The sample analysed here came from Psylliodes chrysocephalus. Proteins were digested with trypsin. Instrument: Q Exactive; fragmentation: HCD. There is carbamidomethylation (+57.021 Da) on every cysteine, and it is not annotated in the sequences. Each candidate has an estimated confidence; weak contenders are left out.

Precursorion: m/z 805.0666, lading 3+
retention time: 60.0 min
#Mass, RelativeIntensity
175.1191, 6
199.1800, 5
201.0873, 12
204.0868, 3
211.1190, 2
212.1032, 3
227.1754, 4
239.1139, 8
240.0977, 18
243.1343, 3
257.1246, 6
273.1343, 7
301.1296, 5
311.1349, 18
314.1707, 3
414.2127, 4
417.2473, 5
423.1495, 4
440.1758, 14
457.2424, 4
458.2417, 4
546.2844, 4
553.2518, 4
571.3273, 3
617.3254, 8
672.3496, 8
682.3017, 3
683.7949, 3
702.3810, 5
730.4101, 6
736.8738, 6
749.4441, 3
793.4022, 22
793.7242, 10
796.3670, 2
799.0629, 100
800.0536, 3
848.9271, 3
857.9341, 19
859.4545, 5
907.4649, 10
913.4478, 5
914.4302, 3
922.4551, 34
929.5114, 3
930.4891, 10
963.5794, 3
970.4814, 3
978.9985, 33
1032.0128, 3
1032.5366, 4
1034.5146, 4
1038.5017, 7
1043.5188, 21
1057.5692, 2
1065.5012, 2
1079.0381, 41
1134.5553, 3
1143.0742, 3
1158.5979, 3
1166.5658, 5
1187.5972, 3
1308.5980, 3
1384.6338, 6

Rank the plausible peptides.
* QQAELEELERQEAELAELER, probability 99%

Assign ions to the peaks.
y1 175.1191, y3 417.2473, y4 546.2844, y5 617.3254, y6 730.4101, y7 859.4545, y8 930.4891, y10 1187.5972, y11 2+ 672.3496, y12 2+ 736.8738, y14 2+ 857.9341, y15 2+ 922.4551, y16 2+ 978.9985, y17 2+ 1043.5188, y18 2+ 1079.0381, y19 2+ 1143.0742, b2 257.1246, y14-H2O 2+ 848.9271, y16-NH3 2+ 970.4814, y17-H2O 2+ 1034.5146, y19-NH3 2+ 1134.5553, b2-H2O 239.1139, b2-NH3 240.0977, b3-NH3 311.1349, b4-NH3 440.1758, b6-NH3 682.3017, prec-H2O 3+ 799.0629, int. AE 201.0873, int. EL 243.1343, int. AEL 314.1707, int. ERQ 414.2127

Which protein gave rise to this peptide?
Uncharacterized protein (PSYICH_LOCUS8518, A0A9P0GG61), residues 766 to 785.

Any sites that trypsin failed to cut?
1 found, after R10.